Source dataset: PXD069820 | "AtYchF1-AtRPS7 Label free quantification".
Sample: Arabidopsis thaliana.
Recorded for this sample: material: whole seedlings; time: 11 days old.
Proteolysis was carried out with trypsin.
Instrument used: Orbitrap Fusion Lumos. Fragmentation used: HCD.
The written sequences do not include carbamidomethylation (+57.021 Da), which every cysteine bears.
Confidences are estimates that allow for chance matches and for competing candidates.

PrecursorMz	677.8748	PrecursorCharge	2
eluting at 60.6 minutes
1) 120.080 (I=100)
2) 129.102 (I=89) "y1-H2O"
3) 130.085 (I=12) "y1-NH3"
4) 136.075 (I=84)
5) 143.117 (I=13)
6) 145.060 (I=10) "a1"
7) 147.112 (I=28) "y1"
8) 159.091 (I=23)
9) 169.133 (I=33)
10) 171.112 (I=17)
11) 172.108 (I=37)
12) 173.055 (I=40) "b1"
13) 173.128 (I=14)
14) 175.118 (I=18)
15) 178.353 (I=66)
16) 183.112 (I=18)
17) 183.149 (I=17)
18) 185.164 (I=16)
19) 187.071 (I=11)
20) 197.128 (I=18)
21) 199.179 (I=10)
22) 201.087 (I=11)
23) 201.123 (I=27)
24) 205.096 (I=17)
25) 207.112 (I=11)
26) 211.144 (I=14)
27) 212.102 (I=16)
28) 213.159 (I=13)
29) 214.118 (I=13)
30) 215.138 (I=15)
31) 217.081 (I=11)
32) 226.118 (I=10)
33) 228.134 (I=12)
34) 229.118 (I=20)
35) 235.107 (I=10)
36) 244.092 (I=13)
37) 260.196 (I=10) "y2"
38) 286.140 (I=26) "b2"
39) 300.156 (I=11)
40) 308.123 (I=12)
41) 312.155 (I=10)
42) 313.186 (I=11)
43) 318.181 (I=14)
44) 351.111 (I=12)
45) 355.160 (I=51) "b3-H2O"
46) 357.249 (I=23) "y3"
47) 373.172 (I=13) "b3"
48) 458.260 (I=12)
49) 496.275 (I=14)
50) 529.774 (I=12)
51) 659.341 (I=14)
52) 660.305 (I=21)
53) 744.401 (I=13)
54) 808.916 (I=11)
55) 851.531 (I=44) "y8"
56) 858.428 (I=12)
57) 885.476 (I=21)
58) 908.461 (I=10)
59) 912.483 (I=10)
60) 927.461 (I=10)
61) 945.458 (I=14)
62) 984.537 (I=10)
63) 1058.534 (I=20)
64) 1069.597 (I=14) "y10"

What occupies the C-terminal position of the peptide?
Lysine (K)

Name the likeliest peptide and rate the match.
(+43.01)-EISMPNGLLPLK, probability 90%

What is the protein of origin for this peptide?
(thale cress) hypothetical protein (AT9943_LOCUS759, A0A5S9TFP6), residues 31 to 42; it is shared, with other genes numbering 2.